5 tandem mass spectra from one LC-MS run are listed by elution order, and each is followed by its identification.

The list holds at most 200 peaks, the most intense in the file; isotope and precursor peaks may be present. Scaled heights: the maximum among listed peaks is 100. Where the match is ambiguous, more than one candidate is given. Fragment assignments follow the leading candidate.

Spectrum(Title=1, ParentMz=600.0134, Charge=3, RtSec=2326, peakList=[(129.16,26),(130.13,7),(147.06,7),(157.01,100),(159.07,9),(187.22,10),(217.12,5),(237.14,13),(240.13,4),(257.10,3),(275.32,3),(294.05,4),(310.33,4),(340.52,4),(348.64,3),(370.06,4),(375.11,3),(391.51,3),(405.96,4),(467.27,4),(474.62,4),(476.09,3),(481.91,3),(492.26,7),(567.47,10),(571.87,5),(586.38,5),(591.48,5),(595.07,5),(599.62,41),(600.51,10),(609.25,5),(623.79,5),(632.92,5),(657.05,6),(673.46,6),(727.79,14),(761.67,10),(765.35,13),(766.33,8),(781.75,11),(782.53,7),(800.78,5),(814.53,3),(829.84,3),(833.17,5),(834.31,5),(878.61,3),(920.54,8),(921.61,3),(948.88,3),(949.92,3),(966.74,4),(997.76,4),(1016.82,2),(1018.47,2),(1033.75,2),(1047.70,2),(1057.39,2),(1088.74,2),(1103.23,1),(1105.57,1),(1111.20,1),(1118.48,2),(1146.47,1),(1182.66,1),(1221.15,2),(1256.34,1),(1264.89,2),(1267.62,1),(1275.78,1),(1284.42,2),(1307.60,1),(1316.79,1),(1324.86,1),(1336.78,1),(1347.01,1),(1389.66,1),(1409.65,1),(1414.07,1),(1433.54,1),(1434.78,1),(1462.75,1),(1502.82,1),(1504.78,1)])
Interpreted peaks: y1 at 147.06; y2 at 275.32; y8 at 920.54; y15(2+) at 781.75; b2 at 237.14; b3 at 294.05; b6 at 609.25; b8 at 765.35; y2-18 at 257.10; b13-18(2+) at 632.92; y1-18 or y2-18(2+) at 129.16; b8 isotope at 766.33; y8 isotope at 921.61
Likeliest peptide: VHGSIDVGLSVMSIKKK (confident)

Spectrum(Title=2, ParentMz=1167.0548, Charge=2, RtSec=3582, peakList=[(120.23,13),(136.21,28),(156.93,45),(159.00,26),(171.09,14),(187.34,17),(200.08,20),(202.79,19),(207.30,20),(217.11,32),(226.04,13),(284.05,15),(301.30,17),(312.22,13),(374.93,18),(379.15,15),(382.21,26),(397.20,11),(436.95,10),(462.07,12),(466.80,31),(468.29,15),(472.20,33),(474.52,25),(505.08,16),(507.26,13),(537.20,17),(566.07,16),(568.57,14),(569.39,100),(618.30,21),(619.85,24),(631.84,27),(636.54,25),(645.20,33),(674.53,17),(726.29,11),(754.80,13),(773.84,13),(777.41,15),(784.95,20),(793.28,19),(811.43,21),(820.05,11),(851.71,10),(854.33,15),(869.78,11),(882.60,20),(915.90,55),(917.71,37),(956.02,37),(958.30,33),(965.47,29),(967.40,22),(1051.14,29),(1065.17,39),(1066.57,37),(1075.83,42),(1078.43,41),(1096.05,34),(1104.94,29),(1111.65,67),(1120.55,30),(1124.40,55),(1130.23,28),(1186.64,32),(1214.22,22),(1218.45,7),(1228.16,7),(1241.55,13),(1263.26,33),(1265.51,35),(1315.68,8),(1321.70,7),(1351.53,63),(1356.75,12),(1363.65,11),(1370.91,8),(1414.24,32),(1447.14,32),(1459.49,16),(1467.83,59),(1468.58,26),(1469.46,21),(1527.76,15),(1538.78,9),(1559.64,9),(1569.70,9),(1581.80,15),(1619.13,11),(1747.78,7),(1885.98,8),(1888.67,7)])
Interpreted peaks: y4 at 472.20; y5 at 569.39; y11 at 1241.55; y12 at 1370.91; y13 at 1467.83; y14 at 1538.78; y15(2+) at 851.71; y17 at 1885.98; b2 at 200.08; b3 at 301.30; b3-17 at 284.05; b7-18 at 777.41; b16-17 at 1747.78; Imm-F at 120.23; Imm-Y at 136.21
Likeliest peptide: AQTFPSYAPEQSEEAQPPLSR (confident)

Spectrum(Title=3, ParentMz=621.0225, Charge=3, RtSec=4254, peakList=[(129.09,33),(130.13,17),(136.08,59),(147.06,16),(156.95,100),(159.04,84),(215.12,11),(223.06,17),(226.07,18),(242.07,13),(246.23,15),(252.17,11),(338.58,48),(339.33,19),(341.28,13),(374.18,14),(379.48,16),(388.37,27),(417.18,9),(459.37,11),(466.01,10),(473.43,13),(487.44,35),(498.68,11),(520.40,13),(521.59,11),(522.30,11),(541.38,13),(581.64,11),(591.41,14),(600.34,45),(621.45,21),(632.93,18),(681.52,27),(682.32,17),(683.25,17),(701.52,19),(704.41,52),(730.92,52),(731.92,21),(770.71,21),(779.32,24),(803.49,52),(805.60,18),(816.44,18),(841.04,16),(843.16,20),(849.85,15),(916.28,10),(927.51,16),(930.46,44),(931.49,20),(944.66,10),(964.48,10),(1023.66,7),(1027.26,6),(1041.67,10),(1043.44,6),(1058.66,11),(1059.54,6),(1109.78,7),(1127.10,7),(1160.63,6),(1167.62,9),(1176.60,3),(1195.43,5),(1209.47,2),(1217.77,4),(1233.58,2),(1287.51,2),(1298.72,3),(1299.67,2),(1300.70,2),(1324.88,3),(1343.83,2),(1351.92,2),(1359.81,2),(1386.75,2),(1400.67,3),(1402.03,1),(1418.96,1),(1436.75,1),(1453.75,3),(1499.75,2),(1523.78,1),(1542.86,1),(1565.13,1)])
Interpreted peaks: y1 at 147.06; y2 at 246.23; y3 at 374.18; y4 at 487.44; y5 at 600.34; y6 at 701.52; y7 at 816.44; y8 at 930.46; y9 at 1058.66; b4 at 520.40; b5 at 591.41; b6 at 704.41; b7 at 803.49; b10 at 1160.63; y1-18 at 129.09; a2 at 223.06; y8(2+) or b8(2+) at 466.01; Imm-Y at 136.08; y9 isotope at 1059.54
Likeliest peptide: YSIRALVQNDTLLQVK (confident)

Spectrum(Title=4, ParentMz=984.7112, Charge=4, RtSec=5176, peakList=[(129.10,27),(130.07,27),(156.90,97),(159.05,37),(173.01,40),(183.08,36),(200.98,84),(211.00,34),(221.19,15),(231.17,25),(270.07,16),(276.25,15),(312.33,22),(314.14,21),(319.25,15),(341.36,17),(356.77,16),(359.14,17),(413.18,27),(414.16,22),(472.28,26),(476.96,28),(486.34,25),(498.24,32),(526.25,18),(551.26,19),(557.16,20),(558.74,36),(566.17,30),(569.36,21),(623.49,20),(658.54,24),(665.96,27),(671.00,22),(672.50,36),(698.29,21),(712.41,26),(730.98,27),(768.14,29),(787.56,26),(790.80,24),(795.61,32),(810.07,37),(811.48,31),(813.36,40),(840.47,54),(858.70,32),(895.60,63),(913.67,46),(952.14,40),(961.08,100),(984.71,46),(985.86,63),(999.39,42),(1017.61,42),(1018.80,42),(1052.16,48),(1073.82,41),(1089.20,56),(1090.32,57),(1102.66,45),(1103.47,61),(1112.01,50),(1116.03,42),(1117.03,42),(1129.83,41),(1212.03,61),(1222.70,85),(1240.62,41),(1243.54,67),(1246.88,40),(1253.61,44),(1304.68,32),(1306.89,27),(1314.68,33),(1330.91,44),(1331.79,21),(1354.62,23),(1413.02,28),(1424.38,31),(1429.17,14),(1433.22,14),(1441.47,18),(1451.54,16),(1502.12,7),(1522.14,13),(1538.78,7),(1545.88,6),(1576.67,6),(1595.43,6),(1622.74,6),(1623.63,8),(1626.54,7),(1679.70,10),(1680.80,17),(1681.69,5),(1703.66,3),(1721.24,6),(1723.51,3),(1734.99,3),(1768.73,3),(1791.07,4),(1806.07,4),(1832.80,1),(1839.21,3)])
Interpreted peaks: y2 at 276.25; y3 at 413.18; y6 at 712.41; y6(2+) at 356.77; y11 at 1243.54; y12 at 1330.91; y14 at 1622.74; y15 at 1679.70; y15(2+) at 840.47; y17(2+) at 961.08; y18(2+) at 1017.61; y29(2+) at 1576.67; y30(3+) at 1089.20; b2 at 200.98; b3 at 314.14; b6 at 672.50; b17(2+) at 895.60; b18(2+) at 952.14; y1-18 at 129.10; a2 at 173.01; y4 or b5-17 at 526.25; y20(2+) or b10 at 1102.66; y12 isotope at 1331.79
Likeliest peptide: AELDNELMEGKVQSGMGLILQGYESGSEEEGEIHEK (probable)

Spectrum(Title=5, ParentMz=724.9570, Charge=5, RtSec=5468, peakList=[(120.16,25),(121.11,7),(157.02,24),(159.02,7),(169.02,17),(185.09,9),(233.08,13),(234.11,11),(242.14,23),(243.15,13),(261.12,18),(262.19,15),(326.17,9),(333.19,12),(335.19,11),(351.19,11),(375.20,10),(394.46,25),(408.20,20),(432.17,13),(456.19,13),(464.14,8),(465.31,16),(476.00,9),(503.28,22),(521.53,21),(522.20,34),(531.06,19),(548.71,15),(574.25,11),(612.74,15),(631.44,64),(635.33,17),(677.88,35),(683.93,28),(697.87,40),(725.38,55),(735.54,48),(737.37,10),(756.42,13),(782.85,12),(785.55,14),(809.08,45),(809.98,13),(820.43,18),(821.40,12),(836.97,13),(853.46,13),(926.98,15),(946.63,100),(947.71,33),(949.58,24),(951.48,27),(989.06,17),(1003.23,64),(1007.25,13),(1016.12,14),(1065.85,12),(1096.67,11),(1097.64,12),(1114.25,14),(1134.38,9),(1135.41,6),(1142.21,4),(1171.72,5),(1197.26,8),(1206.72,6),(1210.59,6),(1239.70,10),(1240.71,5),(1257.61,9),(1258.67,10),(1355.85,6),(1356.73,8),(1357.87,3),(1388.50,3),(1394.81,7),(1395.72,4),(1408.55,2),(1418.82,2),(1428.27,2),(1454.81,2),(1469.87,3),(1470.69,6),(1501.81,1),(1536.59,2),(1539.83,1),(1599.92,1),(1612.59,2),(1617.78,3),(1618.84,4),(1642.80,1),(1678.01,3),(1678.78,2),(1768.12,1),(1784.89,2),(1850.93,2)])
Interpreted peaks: y3 at 432.17; y6 at 820.43; y7 at 949.58; y8 at 1096.67; y8(2+) at 548.71; y9 at 1210.59; y12(2+) at 735.54; y13(2+) at 809.08; y16(2+) at 951.48; y17(2+) at 1016.12; y18(2+) at 1065.85; y19(2+) at 1114.25; b3 at 375.20; b4 at 531.06; b6(2+) at 408.20; b8(2+) at 522.20; b10 at 1257.61; b11(2+) at 697.87; b16(2+) at 946.63; b16(3+) at 631.44; b17(2+) at 1003.23; b19(2+) at 1134.38; b19(3+) at 756.42; b20(3+) at 785.55; y26-18(2+) at 1536.59; y17(3+) or y11(2+) at 677.88; Imm-F at 120.16; Imm-W at 159.02
Likeliest peptide: STWRFHLDLTHPVEDGIFDSGNFEQFLREK (confident)

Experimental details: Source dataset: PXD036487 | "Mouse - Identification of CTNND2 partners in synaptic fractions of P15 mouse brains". Origin (species): Mus musculus. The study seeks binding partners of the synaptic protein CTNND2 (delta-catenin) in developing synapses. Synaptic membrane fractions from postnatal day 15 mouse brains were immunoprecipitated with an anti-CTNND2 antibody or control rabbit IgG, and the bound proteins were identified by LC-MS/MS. Sample details: strain: Swiss; material: brain synaptic membrane fraction; time: postnatal day 15. Proteolysis was carried out with trypsin. Precursors were fragmented using HCD; instrument: Orbitrap Fusion. Fragment masses are of low resolution, good to about 0.5 m/z.